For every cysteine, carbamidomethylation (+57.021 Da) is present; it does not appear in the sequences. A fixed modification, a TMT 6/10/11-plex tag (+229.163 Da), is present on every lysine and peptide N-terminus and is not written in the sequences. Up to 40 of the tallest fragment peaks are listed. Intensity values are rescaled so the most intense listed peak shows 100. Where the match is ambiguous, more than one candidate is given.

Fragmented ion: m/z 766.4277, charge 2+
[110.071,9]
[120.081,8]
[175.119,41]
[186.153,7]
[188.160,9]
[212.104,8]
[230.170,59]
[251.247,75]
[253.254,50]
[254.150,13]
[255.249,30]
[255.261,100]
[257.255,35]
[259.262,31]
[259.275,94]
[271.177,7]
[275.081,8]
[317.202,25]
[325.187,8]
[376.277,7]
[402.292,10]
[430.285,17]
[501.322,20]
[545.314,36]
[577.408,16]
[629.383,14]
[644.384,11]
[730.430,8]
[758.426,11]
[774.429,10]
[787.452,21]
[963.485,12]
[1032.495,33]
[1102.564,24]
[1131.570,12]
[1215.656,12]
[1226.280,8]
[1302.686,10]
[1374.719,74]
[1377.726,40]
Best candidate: SIAQECGGVIIR 99%
PTMs: only the fixed ones
Chemical formula: C62[13C]4H115N18[15N]O20S
Precursor mass error: +1.1 ppm
Share of listed intensity explained: 31%
Bond coverage: 8 of 11
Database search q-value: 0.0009
Measured neutral mass: 1530.841 Da
Order not shown by the fragments: C6-G8
Ions assigned:
y1: 175.119
intact tag: 230.170
y2-17: 271.177
internal-CGG: 275.081
b1: 317.202
a2: 402.292
b2: 430.285
b3: 501.322
b4: 629.383
a5: 730.430
b5: 758.426
y7: 774.429
b8: 1032.495
y10: 1102.564
b9: 1131.570
y11: 1215.656

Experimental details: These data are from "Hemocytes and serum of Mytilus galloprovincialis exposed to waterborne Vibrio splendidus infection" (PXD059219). The material is from Mytilus galloprovincialis. Mediterranean mussels were challenged with waterborne Vibrio splendidus for 24 hours and hemolymph proteomes were compared with unchallenged controls. Hemocytes and serum were analysed separately, each as a TMT 10-plex of 5 control and 5 infected pools, fractionated into 8 high-pH fractions. Sample details: run type: fraction series; material: hemocytes; tmt mix: 5 control and 5 Vibrio splendidus infected pools; fraction: high pH fraction 4. Cleavage enzyme: trypsin. Acquisition instrument: LTQ Orbitrap Elite.